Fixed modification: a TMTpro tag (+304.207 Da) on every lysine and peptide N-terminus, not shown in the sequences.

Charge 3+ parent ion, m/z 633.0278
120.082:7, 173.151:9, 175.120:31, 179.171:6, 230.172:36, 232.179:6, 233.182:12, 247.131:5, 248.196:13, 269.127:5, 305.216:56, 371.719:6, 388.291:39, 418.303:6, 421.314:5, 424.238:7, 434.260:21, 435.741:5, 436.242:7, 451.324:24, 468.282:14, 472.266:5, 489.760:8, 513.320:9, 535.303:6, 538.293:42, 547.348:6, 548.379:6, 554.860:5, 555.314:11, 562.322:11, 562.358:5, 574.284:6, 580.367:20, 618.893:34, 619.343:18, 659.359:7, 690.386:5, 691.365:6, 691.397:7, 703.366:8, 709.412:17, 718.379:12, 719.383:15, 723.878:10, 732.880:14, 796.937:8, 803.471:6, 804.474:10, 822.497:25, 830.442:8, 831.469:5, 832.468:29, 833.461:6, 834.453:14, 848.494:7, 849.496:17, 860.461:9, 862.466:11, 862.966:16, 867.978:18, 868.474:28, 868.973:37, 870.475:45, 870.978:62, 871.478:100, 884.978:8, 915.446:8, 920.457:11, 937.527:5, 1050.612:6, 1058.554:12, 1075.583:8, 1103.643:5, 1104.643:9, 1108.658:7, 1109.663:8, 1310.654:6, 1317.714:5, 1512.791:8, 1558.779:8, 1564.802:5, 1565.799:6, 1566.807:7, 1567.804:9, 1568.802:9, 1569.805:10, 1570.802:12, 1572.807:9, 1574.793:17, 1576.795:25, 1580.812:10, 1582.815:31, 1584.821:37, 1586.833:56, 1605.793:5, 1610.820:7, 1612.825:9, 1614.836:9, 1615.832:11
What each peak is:
| m/z | ion |
|---|---|
| 305.216 | intact tag |
| 424.238 | b4 2+ |
| 434.260 | b1 |
| 451.324 | y1 |
| 472.266 | b5-NH3 2+ |
| 538.293 | b6 2+ |
| 562.322 | b2 |
| 562.358 | y2-H2O |
| 580.367 | y2 |
| 659.359 | b8 2+ |
| 691.365 | b3 |
| 691.397 | y3-H2O |
| 709.412 | y3 |
| 723.878 | b9 2+ |
| 822.497 | y4 |
| 830.442 | b4-NH3 |
| 937.527 | y5 |
| 1050.612 | y6 |
| 1058.554 | b6-NH3 |
| 1075.583 | b6 |
| 1317.714 | b8 |
ID: EQERLDIEEK
Chance of being right: 99%
Calculated mass: 1896.0450 Da; Share of listed intensity explained: 21%; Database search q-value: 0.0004; Protein match: Kinesin-like protein KIF3A (Kif3a, P28741); Measured neutral mass: 1896.062 Da

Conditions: Organism of origin: Mus musculus. Experimental condition: run type: fraction series; material: neocortex; fraction: basic pH fraction 30. The proteins had been digested by trypsin. Recorded with HCD fragmentation (instrument: Orbitrap Exploris 480).